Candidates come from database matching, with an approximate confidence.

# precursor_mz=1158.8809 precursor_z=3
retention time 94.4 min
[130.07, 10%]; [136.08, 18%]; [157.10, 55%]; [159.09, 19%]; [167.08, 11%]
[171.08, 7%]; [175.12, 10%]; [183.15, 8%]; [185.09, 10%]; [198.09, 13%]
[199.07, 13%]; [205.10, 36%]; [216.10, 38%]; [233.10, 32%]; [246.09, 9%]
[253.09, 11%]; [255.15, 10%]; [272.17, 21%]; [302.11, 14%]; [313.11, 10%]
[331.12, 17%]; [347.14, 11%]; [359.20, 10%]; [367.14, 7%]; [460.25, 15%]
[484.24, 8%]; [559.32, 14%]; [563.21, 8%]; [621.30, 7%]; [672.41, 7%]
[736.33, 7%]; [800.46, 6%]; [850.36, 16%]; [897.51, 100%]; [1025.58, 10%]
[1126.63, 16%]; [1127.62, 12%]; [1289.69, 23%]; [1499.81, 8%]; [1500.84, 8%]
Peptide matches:
1. TMNTDWDYVPSIADHDNPIYTQPGALVTSPR (confident)
Modifications: none; Error: +0.3 ppm; Intensity explained: 87%; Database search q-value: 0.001; From protein: Uncharacterized protein (OB935_03180, A0ABT7PUZ2); Neutral mass: 3473.621 Da; Residues the ladder does not order: T1-M2, T4-D5, W6-I19, G24-A25
What each peak is:
136.08 imm Y
157.10 PS-28 internal
159.09 imm W
167.08 PS-18 internal
175.12 y1
185.09 PS internal
198.09 NT-18 internal
205.10 a2
216.10 NT internal
233.10 b2
246.09 MN internal
253.09 DH internal
255.15 y2-17
272.17 y2
302.11 DW internal
313.11 NTD-18 internal
331.12 NTD internal
347.14 b3
359.20 y3
367.14 HDN internal
460.25 y4
484.24 PSIAD internal
559.32 y5
563.21 b5
621.30 PSIADH internal
672.41 y6
800.46 y8
897.51 y9
1025.58 y10
1126.63 y11
1289.69 y12

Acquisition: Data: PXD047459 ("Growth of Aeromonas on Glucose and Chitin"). The study covers Aeromonas bestiarum and Aeromonas rivuli. The sample: strain: DSM 13956; material: culture supernatant (secretome); medium: M9 minimal medium with amorphous chitin 0.5 g/L. The digest was prepared with trypsin. Measured on Q Exactive HF (HCD).